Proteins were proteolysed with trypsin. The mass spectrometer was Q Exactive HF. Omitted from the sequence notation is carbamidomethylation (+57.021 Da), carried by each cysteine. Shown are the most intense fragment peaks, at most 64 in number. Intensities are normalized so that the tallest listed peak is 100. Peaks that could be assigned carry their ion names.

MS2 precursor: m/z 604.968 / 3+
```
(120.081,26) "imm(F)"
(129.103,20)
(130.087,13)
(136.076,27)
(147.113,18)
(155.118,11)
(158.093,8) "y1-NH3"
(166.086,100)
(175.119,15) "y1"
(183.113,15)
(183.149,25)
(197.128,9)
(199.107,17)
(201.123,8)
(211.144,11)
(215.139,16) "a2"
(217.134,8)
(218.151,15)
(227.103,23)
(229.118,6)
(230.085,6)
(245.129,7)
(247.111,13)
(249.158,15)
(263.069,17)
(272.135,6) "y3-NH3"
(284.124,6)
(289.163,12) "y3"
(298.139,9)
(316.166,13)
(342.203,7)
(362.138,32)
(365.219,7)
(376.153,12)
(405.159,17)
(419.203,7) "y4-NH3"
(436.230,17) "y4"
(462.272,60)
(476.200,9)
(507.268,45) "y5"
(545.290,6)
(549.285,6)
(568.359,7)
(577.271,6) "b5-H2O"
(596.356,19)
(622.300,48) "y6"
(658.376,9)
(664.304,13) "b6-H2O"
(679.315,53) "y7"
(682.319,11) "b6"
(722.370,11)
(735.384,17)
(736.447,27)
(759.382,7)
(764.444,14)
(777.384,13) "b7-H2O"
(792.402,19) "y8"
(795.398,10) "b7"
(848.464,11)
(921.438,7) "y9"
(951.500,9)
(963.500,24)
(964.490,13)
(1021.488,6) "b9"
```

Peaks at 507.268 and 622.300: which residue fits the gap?
Measured gap 115.032 versus residue mass 115.027: a match to aspartate (D).

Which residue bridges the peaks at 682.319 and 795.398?
Subtraction gives 113.079, which matches the residue mass of leucine or isoleucine (L/I) (113.084).

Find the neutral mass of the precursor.
Result 1811.882 Da; calc: (m/z − 1.00728) × 3.

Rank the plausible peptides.
ELTNHSLPEIGDAFGGR
Estimated confidence: 0.99
Probably co-isolated: VM[+15.9949]DLICPFAK, charge 2, m/z 605.30; its peaks: 147.113 y1, 218.151 y2, 247.111 b2, 362.138 b3, 365.219 y3, 462.272 y4, 735.384 y6, 963.500 y8